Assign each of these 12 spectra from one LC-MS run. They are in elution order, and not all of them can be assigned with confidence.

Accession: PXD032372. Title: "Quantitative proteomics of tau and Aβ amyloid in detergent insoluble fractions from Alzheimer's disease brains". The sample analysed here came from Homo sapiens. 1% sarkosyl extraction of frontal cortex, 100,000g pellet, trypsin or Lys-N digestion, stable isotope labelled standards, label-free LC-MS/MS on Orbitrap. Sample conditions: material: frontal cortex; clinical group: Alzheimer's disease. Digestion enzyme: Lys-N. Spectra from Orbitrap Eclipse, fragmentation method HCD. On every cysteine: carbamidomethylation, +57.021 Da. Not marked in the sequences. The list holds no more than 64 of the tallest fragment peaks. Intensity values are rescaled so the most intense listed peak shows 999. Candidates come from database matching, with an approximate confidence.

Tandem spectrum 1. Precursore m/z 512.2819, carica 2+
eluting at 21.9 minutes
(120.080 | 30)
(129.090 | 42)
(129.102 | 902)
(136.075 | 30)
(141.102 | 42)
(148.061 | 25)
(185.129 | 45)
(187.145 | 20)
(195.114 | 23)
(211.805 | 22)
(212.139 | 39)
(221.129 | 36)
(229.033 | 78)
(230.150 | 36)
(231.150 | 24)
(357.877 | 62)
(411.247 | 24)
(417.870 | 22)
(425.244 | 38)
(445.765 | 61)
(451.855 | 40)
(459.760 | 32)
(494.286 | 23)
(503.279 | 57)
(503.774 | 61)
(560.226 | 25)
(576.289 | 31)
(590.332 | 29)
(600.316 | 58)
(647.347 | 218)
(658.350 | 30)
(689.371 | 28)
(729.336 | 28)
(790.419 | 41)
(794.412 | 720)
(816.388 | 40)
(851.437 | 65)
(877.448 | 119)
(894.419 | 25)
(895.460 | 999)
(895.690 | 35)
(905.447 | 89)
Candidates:
1. KTFGNRTLS (very strong)
PTMs: none
Share of listed intensity explained: 53%
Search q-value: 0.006
Source protein: Oxidation resistance protein 1 (OXR1, Q8N573)
Peak labels: 895.460 -> y8 | 794.412 -> y7 | 647.347 -> y6 | 877.448 -> y8-18 | 503.774 -> prec-17^2 | 503.279 -> prec-18^2 | 212.139 -> b2-18 | 230.150 -> b2 | 459.760 -> b8^2 | 120.080 -> imm. F | 590.332 -> y5

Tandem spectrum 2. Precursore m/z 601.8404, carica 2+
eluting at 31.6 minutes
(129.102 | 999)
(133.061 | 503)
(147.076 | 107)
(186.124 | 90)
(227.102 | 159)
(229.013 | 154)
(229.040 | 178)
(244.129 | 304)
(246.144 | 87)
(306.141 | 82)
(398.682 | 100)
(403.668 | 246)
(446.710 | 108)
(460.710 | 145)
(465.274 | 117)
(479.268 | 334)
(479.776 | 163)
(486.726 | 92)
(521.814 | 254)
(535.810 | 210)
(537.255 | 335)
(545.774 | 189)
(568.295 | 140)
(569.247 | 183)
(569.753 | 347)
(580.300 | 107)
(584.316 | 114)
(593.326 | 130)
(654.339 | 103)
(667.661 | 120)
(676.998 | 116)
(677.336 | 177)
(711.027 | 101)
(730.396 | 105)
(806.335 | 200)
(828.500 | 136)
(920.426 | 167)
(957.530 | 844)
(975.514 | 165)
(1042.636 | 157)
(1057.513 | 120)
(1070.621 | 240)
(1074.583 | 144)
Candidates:
1. KVTRLTEELN (strong)
PTMs: none
Share of listed intensity explained: 31%
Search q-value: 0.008
Source protein: Early endosome antigen 1 (EEA1, Q15075)
Peak labels: 957.530 -> b8 | 133.061 -> y1 | 479.268 -> b8^2 | 1070.621 -> b9 | 535.810 -> b9^2 | 975.514 -> y8 | 1074.583 -> y9 | 828.500 -> b7 | 593.326 -> prec-17^2 | 246.144 -> y2

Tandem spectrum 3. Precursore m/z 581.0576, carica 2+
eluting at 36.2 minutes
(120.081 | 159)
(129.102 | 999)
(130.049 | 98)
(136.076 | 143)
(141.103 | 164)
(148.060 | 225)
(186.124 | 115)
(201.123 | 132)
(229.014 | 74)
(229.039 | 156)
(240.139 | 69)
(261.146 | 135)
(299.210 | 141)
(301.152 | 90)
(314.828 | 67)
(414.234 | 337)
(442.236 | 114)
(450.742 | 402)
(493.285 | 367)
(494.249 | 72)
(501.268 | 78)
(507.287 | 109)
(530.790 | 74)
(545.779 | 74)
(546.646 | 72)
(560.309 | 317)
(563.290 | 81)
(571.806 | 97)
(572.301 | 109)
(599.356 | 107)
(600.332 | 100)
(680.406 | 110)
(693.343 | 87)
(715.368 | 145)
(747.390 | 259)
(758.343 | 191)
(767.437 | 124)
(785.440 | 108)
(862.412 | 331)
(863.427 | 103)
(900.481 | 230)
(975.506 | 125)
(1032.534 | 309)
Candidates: none found

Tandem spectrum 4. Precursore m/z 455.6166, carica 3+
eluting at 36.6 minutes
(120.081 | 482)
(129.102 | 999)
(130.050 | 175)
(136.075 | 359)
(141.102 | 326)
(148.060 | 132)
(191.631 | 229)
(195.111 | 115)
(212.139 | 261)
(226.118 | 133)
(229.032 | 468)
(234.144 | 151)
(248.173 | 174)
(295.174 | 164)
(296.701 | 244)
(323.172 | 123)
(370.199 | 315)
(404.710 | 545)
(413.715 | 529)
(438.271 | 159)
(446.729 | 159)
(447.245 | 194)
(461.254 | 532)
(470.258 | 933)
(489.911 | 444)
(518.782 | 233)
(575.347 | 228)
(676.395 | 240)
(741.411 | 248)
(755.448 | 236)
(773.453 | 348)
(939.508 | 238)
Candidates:
1. KRLPPPTISLRS (strong)
PTMs: none
Share of listed intensity explained: 15%
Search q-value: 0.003
Source protein: SH3 and multiple ankyrin repeat domains protein 1 (SHANK1, Q9Y566)
Peak labels: 773.453 -> y7 | 296.701 -> b5^2 | 676.395 -> y6 | 755.448 -> y7-18 | 575.347 -> y5 | 248.173 -> b4^2

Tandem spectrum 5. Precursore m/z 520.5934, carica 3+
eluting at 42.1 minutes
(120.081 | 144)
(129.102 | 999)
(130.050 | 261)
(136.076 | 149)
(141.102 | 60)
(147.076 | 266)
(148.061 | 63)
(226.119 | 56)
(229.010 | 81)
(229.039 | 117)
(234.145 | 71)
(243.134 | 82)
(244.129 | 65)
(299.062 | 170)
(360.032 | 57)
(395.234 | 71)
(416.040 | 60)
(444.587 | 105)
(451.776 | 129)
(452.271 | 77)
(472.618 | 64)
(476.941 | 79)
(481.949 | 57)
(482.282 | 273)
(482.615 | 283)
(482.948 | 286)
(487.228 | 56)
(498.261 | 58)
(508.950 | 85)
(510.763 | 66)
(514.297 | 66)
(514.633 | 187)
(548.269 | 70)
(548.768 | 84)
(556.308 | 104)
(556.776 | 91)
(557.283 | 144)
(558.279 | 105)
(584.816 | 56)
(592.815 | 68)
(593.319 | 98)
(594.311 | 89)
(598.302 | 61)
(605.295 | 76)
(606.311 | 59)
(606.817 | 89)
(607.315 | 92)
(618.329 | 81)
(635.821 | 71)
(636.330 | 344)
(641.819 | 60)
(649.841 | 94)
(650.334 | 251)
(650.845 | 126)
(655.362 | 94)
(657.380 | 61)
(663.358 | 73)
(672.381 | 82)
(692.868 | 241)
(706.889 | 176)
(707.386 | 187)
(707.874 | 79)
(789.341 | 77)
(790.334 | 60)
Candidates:
1. KDVSDEDVARAINQ (strong)
PTMs: none
Share of listed intensity explained: 17%
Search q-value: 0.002
Source protein: Vacuolar protein sorting-associated protein 16 homolog (VPS16, Q9H269)
Peak labels: 147.076 -> y1 | 130.050 -> y1-17 | 650.334 -> b12^2 | 558.279 -> b10^2 | 655.362 -> y6-17 | 556.776 -> y10-18^2 | 672.381 -> y6 | 789.341 -> b7 | 244.129 -> b2 | 641.819 -> b12-17^2 | 226.119 -> b2-18

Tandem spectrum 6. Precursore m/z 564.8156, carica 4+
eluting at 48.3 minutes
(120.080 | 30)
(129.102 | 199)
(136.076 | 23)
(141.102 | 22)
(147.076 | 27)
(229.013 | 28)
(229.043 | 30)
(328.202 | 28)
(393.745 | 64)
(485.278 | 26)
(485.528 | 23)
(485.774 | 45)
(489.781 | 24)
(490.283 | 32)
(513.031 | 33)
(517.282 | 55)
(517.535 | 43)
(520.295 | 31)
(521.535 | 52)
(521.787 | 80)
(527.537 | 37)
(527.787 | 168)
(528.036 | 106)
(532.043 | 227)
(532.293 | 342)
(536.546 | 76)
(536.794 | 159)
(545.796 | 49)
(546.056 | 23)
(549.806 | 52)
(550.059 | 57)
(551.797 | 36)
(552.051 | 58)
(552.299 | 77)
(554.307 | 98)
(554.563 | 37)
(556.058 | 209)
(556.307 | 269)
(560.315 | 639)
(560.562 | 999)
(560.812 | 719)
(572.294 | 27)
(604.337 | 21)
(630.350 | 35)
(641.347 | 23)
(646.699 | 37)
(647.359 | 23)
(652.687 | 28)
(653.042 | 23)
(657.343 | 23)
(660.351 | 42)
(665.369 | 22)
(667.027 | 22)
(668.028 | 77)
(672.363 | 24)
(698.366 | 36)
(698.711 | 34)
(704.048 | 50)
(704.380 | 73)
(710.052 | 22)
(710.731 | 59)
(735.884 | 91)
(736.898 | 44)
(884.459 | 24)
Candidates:
1. KGDISSRRNEVLDRWRRL (weak)
Peak labels: 560.562 -> prec-17^4 | 560.812 -> prec-17^4+i | 560.315 -> prec-18^4 | 735.884 -> b13^2 | 393.745 -> y5^2 | 572.294 -> b10^2 | 489.781 -> y15^4 | 710.052 -> y17^3

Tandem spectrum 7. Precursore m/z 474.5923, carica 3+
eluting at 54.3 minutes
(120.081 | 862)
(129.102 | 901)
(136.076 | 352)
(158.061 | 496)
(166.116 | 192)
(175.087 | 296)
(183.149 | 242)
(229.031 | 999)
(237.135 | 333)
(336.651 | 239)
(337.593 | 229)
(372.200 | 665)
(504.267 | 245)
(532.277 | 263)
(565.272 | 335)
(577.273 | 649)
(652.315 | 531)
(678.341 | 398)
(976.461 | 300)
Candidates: not identified

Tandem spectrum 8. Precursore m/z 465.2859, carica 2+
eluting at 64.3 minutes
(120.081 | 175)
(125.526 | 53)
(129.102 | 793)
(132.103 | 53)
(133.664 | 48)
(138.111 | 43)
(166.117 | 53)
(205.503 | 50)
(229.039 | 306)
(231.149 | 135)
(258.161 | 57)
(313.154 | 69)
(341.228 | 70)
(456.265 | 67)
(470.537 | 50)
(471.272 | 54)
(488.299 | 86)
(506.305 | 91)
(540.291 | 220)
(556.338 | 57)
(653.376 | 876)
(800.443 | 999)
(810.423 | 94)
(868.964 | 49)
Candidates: unknown

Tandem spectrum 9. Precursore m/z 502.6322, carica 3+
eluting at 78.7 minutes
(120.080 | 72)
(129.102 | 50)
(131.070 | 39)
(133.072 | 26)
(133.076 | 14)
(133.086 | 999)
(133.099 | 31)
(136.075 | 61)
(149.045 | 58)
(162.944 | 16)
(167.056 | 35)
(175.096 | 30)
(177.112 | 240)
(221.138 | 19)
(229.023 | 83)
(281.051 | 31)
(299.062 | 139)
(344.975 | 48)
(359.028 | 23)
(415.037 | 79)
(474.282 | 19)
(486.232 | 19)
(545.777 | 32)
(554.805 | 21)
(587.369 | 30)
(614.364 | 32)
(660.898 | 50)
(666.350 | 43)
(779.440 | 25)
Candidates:
1. KQLPFLLYQVTR (moderate)
2. KKRISNINRYLT (very weak)
Different peptides fit this precursor.
Peak labels (top candidate): 177.112 -> b3-17^2 | 120.080 -> b2-18^2 | 136.075 -> imm. Y | 666.350 -> y5 | 614.364 -> b5 | 779.440 -> y6

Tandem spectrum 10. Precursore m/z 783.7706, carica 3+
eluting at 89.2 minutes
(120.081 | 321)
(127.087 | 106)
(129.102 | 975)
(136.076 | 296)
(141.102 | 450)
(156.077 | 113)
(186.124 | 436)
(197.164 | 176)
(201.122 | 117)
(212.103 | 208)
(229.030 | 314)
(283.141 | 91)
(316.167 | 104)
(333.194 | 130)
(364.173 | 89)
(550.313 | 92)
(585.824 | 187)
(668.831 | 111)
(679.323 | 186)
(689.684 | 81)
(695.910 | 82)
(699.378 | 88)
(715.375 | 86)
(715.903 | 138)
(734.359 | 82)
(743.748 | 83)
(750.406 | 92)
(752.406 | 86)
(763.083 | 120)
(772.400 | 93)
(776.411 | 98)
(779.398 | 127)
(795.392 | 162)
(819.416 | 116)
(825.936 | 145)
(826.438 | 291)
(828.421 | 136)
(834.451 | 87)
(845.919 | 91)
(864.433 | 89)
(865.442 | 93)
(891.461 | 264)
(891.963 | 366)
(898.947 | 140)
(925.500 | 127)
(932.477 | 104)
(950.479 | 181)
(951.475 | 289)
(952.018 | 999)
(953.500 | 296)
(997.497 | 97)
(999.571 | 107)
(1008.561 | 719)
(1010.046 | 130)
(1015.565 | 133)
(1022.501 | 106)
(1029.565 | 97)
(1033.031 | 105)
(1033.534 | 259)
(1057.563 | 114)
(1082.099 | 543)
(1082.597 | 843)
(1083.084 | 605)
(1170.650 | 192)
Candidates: not identified

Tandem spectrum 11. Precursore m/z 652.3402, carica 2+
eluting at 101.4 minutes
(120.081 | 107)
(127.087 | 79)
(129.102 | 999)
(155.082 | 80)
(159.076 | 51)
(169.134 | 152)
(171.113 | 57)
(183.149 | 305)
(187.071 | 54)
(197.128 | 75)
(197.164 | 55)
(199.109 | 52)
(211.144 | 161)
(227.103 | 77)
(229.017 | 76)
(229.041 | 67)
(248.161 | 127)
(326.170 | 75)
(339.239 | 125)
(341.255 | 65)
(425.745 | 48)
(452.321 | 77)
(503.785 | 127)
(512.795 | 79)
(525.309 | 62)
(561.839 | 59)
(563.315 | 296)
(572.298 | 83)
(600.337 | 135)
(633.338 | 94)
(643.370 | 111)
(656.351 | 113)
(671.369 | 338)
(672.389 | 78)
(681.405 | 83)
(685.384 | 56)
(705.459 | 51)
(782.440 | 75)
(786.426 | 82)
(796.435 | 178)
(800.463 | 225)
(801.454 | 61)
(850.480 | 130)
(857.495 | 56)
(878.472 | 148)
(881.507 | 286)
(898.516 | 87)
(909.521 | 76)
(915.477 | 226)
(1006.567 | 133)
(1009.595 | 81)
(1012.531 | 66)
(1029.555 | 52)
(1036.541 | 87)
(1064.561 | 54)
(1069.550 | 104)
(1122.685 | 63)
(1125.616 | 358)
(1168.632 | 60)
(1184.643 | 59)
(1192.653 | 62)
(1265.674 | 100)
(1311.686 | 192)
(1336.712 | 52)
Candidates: no reliable match
Some peaks fit a peptide that may have been co-isolated: KVLDSGAPIKIPVGPETLGRIMNVIGEPIDERGPIKT (6+, m/z 652.54): 248.161 -> y2 | 341.255 -> b3 | 600.337 -> b6 | 671.369 -> b7 | 800.463 -> y7 | 881.507 -> b9 | 1122.685 -> b11 | 1311.686 -> y12

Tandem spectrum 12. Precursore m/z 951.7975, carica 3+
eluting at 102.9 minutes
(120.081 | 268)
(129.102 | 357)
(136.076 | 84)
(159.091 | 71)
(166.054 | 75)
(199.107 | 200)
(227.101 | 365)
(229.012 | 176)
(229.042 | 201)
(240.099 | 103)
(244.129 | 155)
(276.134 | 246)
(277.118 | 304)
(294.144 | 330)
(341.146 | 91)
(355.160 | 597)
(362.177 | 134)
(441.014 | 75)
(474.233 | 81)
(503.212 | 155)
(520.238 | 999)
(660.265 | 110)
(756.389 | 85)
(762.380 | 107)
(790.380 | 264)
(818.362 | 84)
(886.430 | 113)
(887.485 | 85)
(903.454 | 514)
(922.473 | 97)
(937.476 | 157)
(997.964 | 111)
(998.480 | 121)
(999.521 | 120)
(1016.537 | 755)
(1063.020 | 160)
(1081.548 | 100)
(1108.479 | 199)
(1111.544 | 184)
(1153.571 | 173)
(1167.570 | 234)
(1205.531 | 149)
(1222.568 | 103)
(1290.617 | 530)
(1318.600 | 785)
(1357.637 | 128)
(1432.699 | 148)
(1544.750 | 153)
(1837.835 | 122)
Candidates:
1. KSSEMNILIPQDGDYREFPIPEQF (weak)
Peak labels: 520.238 -> y4 | 1016.537 -> b9 | 355.160 -> int. PEQ | 903.454 -> b8 | 227.101 -> int. PE | 294.144 -> y2 | 277.118 -> y2-17 | 120.081 -> imm. F | 790.380 -> b7 | 276.134 -> y2-18 | 1167.570 -> b20^2 | 199.107 -> b2-17 | 503.212 -> y4-17 | 1837.835 -> y15 | 999.521 -> b9-17 | 886.430 -> b8-17 | 660.265 -> b6-17 | 762.380 -> a7 | 341.146 -> int. PQD | 136.076 -> imm. Y